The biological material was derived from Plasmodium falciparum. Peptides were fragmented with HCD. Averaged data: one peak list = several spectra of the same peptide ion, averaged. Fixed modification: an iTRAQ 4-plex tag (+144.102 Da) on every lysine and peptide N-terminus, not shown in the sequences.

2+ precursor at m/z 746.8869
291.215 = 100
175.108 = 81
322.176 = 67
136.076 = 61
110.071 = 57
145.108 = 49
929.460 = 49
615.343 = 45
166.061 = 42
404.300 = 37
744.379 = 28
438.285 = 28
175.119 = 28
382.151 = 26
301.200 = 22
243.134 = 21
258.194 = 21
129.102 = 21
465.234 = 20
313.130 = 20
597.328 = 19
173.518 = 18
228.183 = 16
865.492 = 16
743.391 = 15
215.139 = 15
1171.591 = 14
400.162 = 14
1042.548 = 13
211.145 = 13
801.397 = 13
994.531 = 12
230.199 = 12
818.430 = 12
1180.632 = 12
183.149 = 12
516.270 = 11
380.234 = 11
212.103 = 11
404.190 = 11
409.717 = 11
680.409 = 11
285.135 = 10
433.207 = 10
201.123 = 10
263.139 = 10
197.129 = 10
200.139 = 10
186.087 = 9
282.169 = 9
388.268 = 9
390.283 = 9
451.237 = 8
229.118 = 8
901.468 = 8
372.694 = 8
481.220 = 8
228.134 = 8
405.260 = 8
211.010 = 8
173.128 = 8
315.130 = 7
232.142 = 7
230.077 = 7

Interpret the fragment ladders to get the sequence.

From precursor m/z 746.8869 and charge 2+, the neutral mass comes to 1491.759 Da.

b ladder (N-terminus first), start = proton (1.007):
b1 282.169: +281.162 = H with the terminal +144.10
b3 516.270: +234.101 = a gap that may be A + Y, or F + S, or H + P (this step gives no order)
b4 615.343: +99.073 = V
b5 744.379: +129.036 = E
b6 801.397: +57.018 = G
b7 929.460: +128.063 = Q
b8 1042.548: +113.088 = L/I
b9 1171.591: +129.043 = E
Delta mass, final b ion to full peptide (MH+ minus water): 303.16 = a gap that may be F + R (this step gives no order)

From these steps alone: H{234.101}VEGQLE{303.16}. Each L may be isoleucine.

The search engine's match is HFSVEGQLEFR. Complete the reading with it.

Gap 234.101 -> FS (234.100)
Gap 303.16 -> FR (303.170)
Whole peptide: calculated 1491.759 Da, measured 1491.759.

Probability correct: 99%
Assignments: 110.071: imm(H); 145.108: cleaved tag; 175.119: y1; 282.169: b1; 315.130: internal EGQ; 372.694: b5++; 451.237: y3; 465.234: b7++; 516.270: b3; 597.328: b4-H2O; 615.343: b4; 744.379: b5; 801.397: b6; 901.468: a7; 929.460: b7; 1042.548: b8; 1171.591: b9